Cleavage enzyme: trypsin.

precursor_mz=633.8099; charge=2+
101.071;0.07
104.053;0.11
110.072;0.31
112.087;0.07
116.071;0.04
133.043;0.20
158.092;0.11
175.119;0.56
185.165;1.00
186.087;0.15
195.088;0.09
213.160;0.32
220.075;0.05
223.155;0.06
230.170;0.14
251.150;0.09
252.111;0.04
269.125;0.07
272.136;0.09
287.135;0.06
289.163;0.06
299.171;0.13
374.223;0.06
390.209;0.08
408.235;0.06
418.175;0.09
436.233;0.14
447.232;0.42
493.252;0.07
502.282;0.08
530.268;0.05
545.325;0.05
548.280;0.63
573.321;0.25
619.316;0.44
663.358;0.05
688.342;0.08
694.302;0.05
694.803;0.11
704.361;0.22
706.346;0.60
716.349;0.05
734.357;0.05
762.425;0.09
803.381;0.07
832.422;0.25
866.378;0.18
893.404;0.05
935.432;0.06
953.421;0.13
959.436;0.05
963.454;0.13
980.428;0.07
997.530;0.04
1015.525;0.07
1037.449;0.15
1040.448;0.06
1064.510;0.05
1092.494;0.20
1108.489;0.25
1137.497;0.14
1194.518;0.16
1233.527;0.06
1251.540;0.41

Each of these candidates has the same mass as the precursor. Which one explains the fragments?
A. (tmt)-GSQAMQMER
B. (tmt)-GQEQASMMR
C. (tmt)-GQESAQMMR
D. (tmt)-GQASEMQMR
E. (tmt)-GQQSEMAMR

(tmt)-GSQAMQMER, labeled A. b and y ions matched in the spectrum: 11 for A, 3 for B, 3 for C, 5 for D and 3 for E.

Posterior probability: 99%
Fragment assignments: Imm-Q = 101.071; Imm-M = 104.053; Imm-R-NH3 = 112.087; y1-NH3 = 158.092; y1 = 175.119; intact tag = 230.170; y2-NH3 = 287.135; b2 = 374.223; y3-NH3 = 418.175; b3 = 502.282; a4 = 545.325; b4 = 573.321; y5 = 694.302; b5 = 704.361; b6 = 832.422; y7 = 893.404; b7 = 963.454; y8 = 980.428; a8 = 1064.510; b8 = 1092.494